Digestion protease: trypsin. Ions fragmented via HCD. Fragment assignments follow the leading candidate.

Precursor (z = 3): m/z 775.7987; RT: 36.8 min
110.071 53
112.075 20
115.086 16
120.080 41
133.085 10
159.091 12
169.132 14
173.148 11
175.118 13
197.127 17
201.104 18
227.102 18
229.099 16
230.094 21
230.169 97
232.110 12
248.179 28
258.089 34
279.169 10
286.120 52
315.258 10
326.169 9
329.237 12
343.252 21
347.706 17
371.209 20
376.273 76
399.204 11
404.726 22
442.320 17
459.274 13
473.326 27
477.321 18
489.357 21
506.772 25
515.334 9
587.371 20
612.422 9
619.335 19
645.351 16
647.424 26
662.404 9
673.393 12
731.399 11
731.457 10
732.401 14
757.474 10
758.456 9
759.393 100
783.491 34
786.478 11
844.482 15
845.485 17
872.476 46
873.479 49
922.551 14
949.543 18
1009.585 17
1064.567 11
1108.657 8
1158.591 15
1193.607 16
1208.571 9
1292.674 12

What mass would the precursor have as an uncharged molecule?
Mass (neutral) 2324.374 Da, computed as (m/z − 1.00728) × 3.

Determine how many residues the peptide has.
17 residues in total.

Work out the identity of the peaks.
y1 +K(+229.16) 376.27 | y2 +T 477.32 | y4 +GL 647.42 | y6 +FQ 922.55 | b1 +(+229.16)-I 343.25 | b3 +PF 587.37 | b5 +PV 783.49 | b7 +PE 1009.59 | b8 +V 1108.66 | y5-H2O 757.47 | y5-NH3 758.46 | a1 315.26 | VPE internal 326.17 | imm. F 120.08 | whole tag 230.17

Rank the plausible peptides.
{"(+229.16)-IPFPVPEVPVVFQGLTK(+229.16)": "99%"}

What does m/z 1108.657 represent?
The signal at m/z 1108.657 is annotated b8: the first 8 residues (IPFPVPEV), charge 1+.

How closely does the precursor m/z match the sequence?
Theoretical m/z 775.8044; mass error -7.3 ppm.

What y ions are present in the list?
y1, y2, y4 and y6.